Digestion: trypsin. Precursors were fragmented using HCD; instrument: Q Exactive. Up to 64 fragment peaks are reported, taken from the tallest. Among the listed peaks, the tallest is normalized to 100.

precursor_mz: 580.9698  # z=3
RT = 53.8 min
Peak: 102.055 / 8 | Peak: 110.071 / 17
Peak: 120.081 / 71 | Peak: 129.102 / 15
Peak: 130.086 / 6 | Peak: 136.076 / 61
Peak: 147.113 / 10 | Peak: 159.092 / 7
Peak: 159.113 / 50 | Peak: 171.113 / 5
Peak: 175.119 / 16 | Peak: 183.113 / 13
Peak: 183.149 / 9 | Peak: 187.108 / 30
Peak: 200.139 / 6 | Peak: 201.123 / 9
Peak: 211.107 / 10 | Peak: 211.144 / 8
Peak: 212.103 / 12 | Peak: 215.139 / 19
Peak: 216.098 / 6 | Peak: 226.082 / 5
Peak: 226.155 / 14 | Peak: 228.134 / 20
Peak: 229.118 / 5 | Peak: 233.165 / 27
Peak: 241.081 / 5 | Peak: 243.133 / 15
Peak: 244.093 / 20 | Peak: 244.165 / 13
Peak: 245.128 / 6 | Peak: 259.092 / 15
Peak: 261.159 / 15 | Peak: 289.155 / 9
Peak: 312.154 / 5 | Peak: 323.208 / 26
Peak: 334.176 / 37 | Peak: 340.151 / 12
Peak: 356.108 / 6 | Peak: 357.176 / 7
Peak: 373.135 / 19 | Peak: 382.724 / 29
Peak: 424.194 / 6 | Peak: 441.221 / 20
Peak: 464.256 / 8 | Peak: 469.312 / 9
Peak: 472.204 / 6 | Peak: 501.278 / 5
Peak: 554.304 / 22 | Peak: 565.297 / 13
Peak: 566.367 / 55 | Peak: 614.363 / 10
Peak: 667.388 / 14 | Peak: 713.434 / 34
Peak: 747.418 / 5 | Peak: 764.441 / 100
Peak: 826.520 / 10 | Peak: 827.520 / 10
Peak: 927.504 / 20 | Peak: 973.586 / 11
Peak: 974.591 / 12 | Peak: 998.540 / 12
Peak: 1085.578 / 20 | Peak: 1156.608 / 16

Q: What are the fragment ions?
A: y1 at 175.119 | y3 at 441.221 | y4 at 554.304 | y5 at 667.388 | y6 at 764.441 | y6^2+ at 382.724 | y7 at 927.504 | y7^2+ at 464.256 | y8 at 998.540 | y9 at 1085.578 | y10 at 1156.608 | b2 at 228.134 | b3 at 357.176 | y3-NH3 at 424.194 | y6-NH3 at 747.418 | b2-NH3 at 211.107 | b3-NH3 at 340.151 | a2 at 200.139 | int NEE at 373.135 | int NEEV at 472.204 | imm. E at 102.055 | imm. H at 110.071 | imm. Y at 136.076

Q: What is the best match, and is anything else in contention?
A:
#1 INEEVASAYPLIHER - 0.99

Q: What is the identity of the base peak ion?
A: The ion y6 accounts for m/z 764.441: the last 6 residues (PLIHER), charge 1+.

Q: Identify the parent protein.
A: ADP-ribosylarginine hydrolase CG2909 (CG2909, Q9W2W5), residues 78 to 92.

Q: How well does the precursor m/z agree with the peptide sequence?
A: The mass error is +1.9 ppm, as the calculated m/z is 580.9687.

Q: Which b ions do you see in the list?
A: b2 and b3.